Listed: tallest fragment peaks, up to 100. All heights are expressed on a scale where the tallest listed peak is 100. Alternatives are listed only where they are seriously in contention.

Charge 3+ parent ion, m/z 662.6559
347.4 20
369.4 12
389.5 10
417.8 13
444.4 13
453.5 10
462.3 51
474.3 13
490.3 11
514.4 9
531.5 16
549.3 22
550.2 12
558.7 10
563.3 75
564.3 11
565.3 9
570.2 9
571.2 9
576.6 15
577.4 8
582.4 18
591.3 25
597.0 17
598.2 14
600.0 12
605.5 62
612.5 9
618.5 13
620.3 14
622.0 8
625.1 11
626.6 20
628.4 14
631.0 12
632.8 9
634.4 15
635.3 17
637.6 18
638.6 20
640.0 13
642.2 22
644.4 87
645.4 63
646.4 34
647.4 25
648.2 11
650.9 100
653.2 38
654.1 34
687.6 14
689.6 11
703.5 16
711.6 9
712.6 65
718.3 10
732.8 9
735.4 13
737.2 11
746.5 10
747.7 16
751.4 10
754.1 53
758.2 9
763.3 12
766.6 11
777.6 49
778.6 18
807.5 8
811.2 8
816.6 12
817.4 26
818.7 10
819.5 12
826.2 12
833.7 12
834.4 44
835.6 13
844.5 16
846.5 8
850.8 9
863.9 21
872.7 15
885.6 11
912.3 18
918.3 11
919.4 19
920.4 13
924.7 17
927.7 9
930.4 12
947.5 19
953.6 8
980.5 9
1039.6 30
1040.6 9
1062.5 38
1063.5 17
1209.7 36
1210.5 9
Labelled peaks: 563.3 y5+, 712.6 b12++, 605.5 b10++, 754.1 b13-H2O++, 462.3 y4+, 777.6 y7+, 834.4 b7+, 1062.5 b9+, 1209.7 b10+, 1039.6 y9+, 817.4 b7-NH3+, 549.3 b5+, 347.4 y3+, 626.6 y11++, 947.5 b8+, 778.6 y7+ isotope, 1063.5 b9+ isotope, 924.7 y8+, 835.6 b7+ isotope, 474.3 b8++, 735.4 b6+, 564.3 y5+ isotope, 718.3 b6-NH3+, 1040.6 y9+ isotope, 1210.5 b10+ isotope
Plausible peptides:
1. MNSTDWVLDFLTTDSLK | secure
Monoisotopic mass: 1984.9452 Da
Share of listed intensity explained: 38%
Backbone bonds with an ion: 9 of 16
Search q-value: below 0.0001
Order taken from the database: M1-D5, L11-T12, S15-K17

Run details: Species in the dataset: Bathymodiolus thermophilus and Bathymodiolus azoricus. The sample: material: gill tissue. Proteins were proteolysed with trypsin. Fragments were measured at unit resolution, so match them within 0.5 m/z.